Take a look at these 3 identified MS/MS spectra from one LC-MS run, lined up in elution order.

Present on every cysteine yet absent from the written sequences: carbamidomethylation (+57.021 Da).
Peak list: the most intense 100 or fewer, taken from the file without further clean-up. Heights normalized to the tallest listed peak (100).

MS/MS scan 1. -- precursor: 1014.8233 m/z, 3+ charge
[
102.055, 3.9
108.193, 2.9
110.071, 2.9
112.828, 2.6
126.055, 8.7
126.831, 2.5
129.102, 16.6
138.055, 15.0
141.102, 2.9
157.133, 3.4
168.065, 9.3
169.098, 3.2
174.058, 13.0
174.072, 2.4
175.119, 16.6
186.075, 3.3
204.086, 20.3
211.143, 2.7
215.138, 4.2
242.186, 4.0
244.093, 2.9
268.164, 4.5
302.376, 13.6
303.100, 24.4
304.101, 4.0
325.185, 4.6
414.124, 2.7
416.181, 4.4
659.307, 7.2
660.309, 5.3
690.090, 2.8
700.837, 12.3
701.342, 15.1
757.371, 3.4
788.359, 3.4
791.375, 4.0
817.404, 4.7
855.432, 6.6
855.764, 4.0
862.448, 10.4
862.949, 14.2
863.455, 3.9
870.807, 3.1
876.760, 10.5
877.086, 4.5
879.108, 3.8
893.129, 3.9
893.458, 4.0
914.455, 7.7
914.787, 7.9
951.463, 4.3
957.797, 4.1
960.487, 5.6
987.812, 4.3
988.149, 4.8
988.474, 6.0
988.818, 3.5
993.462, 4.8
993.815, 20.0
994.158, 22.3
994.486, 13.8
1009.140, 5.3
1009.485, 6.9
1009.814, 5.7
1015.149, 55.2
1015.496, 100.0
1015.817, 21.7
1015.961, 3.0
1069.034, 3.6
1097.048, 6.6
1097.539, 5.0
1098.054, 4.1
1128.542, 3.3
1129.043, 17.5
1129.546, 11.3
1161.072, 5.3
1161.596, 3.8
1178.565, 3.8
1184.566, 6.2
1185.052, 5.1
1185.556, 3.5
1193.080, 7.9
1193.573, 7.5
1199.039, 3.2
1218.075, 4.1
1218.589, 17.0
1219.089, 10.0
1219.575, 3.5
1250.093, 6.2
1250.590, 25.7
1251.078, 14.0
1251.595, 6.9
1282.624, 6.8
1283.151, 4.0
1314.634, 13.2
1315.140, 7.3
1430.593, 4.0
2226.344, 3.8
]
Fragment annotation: [(175.119, "y1 +R"), (817.404, "y7"), (700.837, "y12^2"), (757.371, "y13^2 +L"), (862.448, "y15^2 +PL"), (1128.542, "y20^2"), (1250.093, "y22^2 +DQ"), (174.058, "b1 +[Acetyl]-M"), (303.100, "b2 +E"), (416.181, "b3 +I"), (659.307, "b5 +KD"), (1184.566, "y10-18"), (1218.075, "y22-64^2"), (1009.140, "precursor-17^3"), (102.055, "immonium E"), (304.101, "b2+i"), (660.309, "b5+i"), (701.342, "y12^2+i"), (862.949, "y15^2+i"), (863.455, "y15^2+2i"), (1009.485, "precursor-17^3+i"), (1009.814, "precursor-17^3+2i"), (1185.556, "y10-18+i")]
Peptide candidates:
#1 [Acetyl]-MEIKDQGAQM[Oxidation]EPLLPTRNDEEAVVDR (prob. 90%)
Mods: acetylation on the N-terminus and oxidation on M10
Formula: C126H208N36O47S2
Measured neutral mass: 3041.448 Da
Order taken from the database: G7-E11, P12-L13, P15-D19, E20-D25

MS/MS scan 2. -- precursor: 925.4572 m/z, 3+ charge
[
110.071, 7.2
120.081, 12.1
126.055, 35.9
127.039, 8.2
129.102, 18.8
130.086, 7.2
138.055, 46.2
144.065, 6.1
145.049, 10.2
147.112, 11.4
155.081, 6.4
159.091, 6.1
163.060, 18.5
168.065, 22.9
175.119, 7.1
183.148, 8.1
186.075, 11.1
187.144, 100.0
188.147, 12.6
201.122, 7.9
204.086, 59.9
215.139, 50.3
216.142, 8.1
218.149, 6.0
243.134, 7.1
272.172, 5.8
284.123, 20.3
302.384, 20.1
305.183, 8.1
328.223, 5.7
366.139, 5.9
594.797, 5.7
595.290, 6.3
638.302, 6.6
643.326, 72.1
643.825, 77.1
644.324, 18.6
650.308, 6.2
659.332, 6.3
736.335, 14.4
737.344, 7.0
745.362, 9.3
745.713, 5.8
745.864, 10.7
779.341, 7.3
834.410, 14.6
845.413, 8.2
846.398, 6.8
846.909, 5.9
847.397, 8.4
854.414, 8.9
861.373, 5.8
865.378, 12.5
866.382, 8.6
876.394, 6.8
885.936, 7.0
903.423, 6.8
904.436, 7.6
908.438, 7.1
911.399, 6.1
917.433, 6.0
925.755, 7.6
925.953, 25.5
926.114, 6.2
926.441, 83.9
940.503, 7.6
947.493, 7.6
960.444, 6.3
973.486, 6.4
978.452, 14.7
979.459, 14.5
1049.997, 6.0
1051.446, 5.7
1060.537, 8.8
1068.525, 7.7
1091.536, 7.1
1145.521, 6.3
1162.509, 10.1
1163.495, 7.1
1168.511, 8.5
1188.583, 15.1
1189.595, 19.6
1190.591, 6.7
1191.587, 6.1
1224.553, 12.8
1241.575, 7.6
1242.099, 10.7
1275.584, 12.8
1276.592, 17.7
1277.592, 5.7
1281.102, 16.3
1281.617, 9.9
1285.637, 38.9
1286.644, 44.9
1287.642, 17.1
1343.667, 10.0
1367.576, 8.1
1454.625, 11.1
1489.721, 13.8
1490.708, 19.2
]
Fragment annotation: [(147.112, "y1 +K"), (218.149, "y2 +A"), (305.183, "y3 +S"), (736.335, "y7"), (865.378, "y8 +E"), (978.452, "y9 +I"), (1091.536, "y10 +I"), (1188.583, "y11 +P"), (594.797, "y11^2"), (1285.637, "y12 +P"), (643.326, "y12^2"), (908.438, "y17^2"), (215.139, "b2 +TI"), (328.223, "b3 +L"), (1145.521, "b10"), (1489.721, "b13 +KTD"), (745.362, "b13^2"), (129.102, "y1-18"), (130.086, "y1-17"), (201.122, "y2-17"), (960.444, "y9-18"), (187.144, "a2"), (159.091, "immonium W"), (188.147, "a2+i"), (216.142, "b2+i"), (595.290, "y11^2+i"), (643.825, "y12^2+i"), (644.324, "y12^2+2i"), (737.344, "y7+i"), (745.864, "b13^2+i"), (866.382, "y8+i"), (979.459, "y9+i"), (1189.595, "y11+i"), (1190.591, "y11+2i"), (1191.587, "y11+3i"), (1286.644, "y12+i"), (1287.642, "y12+2i"), (1490.708, "b13+i")]
Peptide candidates:
#1 TILSDDWKDAKTDPPIIEGNMESAK (prob. 99%)
Mods: none
Formula: C120H192N30O43S
Measured neutral mass: 2773.350 Da
Order taken from the database: T1-I2, S4-K8, D9-A10, K11-D13, G19-E22

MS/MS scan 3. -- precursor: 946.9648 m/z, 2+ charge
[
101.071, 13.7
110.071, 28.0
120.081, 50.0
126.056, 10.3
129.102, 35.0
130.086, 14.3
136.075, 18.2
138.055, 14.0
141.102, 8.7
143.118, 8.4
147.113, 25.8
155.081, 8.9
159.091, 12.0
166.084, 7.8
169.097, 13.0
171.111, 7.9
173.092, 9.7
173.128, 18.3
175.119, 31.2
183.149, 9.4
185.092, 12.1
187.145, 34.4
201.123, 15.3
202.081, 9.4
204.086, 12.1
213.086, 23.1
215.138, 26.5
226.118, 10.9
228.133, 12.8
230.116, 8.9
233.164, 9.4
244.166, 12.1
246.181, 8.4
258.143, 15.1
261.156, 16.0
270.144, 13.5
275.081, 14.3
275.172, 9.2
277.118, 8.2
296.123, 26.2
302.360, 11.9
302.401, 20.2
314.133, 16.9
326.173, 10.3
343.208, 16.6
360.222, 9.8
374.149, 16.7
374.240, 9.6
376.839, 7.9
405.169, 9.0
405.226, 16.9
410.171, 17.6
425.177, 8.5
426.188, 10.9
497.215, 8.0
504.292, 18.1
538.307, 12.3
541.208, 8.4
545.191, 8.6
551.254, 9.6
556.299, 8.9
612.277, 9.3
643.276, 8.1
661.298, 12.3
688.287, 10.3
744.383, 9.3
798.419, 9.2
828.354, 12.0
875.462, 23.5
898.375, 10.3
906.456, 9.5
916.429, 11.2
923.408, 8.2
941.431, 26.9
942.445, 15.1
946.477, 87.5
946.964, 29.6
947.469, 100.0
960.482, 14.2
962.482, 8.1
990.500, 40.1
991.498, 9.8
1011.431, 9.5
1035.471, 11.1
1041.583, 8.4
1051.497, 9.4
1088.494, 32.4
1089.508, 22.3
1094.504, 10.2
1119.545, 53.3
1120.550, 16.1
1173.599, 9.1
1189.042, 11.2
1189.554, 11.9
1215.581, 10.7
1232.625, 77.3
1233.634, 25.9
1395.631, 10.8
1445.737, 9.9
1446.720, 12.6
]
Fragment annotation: [(175.119, "y1 +R"), (405.226, "y3 +VM"), (504.292, "y4 +V"), (990.500, "y9"), (1119.545, "y10 +E"), (1232.625, "y11 +L"), (1445.737, "y13 +NV"), (661.298, "b6"), (270.144, "b3-18"), (946.964, "precursor^2"), (374.149, "VCN internal"), (991.498, "y9+i"), (1120.550, "y10+i"), (1233.634, "y11+i"), (1446.720, "y13+i")]
Peptide candidates:
#1 STVCNVLEDASNVVVMR (prob. 99%)
Mods: only the fixed ones
Formula: C77H133N23O28S2
Source protein: Nesprin-1 (Syne1, Q6ZWR6)
Taxon: Mus musculus
Measured neutral mass: 1891.915 Da
Order taken from the database: S1-C4, N5-V6, D9-V13, V15-M16

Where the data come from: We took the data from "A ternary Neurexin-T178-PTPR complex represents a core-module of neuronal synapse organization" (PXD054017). The study covers Mus musculus and Rattus norvegicus. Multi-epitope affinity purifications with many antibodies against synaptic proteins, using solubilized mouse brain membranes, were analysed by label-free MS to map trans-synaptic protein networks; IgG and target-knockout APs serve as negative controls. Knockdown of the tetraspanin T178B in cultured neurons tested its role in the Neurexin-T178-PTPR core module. Sample details: material: brain membrane fraction; treatment: none (input membranes); method: Q Exactive HF-X, HCD top25. Protein digestion was performed with trypsin. The method of fragmentation was HCD.